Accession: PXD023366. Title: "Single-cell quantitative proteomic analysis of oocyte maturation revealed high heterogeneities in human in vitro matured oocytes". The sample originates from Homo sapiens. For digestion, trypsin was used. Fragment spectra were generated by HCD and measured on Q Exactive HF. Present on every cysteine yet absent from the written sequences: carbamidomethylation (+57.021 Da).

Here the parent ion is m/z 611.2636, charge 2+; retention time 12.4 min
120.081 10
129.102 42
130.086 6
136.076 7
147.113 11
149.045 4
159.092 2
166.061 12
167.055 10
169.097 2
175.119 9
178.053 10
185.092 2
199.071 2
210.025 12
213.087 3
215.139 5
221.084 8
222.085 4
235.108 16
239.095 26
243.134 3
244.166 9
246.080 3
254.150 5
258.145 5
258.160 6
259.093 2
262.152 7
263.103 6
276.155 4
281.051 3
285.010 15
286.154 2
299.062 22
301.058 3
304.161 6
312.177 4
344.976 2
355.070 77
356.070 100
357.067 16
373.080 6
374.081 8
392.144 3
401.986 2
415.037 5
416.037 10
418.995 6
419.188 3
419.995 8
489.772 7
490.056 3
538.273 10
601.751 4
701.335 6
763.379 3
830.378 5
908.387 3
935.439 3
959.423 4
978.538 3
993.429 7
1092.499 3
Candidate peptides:
* DFEEYPEHR (confidence 90%)
Modified residues: none | Elemental formula: C54H72N14O19 | Theoretical neutral mass: 1220.5098 Da | Explained intensity: 13% | Bond coverage: 6 of 8 | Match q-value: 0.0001 | Precursor neutral mass: 1220.513 Da
Ions assigned:
a2	235.108
y4	538.273
imm. F	120.081
y1	175.119
imm. Y	136.076
y5	701.335
b2	263.103
y6	830.378
y2	312.177
y7	959.423
b3	392.144